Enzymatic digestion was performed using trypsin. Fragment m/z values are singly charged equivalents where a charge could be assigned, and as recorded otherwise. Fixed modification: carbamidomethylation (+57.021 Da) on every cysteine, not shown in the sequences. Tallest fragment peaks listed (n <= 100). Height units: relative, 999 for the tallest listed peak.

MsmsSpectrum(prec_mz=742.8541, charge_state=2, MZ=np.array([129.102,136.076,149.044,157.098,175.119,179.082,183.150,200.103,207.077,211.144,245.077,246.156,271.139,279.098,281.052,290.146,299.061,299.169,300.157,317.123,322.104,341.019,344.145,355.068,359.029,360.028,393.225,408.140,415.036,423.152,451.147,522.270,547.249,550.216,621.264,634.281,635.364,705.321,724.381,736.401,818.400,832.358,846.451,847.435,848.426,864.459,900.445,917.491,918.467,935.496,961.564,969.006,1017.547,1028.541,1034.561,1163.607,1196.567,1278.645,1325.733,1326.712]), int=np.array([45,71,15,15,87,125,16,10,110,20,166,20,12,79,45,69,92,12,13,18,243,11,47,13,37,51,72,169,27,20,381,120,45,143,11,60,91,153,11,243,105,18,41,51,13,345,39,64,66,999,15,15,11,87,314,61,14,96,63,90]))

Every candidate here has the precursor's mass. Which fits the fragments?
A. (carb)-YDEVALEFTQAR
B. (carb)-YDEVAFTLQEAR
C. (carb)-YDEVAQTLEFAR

(carb)-YDEVAQTLEFAR, choice C. Matched fragment ions of the b and y series: 11 for A, 11 for B and 14 for C.

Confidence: good, 90%
Marked peaks: imm Y at 136.076; y1 at 175.119; a1 at 179.082; internal AQ at 200.103; b1 at 207.077; internal DE at 245.077; y2 at 246.156; internal EVA at 300.157; b2 at 322.104; internal DEV at 344.145; y3 at 393.225; a3 at 423.152; b3 at 451.147; y4 at 522.270; b4 at 550.216; y6 at 736.401; y7-H2O at 846.451; y7-NH3 at 847.435; y7 at 864.459; y8-H2O at 917.491; y8-NH3 at 918.467; y8 at 935.496; y9-NH3 at 1017.547; y9 at 1034.561; y10 at 1163.607; y11 at 1278.645